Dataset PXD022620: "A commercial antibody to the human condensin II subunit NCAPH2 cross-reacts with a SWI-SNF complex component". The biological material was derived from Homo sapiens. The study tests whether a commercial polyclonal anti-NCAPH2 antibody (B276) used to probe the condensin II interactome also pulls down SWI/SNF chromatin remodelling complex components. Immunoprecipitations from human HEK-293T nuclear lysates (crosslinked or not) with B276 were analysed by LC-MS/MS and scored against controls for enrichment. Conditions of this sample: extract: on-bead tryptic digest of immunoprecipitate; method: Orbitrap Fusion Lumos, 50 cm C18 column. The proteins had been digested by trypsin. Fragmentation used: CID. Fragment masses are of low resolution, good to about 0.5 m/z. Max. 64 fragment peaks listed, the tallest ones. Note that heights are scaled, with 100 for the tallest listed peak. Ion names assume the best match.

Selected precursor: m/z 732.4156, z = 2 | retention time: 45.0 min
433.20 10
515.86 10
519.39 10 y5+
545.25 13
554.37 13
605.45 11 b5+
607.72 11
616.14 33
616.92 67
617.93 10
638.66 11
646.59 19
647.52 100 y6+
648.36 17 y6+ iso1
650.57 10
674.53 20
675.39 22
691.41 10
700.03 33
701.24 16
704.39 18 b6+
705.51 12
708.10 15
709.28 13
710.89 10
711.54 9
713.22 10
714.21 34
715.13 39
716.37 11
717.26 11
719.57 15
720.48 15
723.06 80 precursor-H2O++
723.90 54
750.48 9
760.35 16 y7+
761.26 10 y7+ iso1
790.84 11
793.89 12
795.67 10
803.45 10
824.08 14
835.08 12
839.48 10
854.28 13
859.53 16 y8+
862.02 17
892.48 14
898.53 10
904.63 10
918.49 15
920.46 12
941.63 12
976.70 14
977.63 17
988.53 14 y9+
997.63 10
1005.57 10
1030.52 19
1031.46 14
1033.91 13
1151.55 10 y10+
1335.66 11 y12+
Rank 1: KAIYEVLQVASSR, 0.99
Chemical formula: C65H110N18O20 | Intensity explained: 27% | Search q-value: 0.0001 | Taxon: Homo sapiens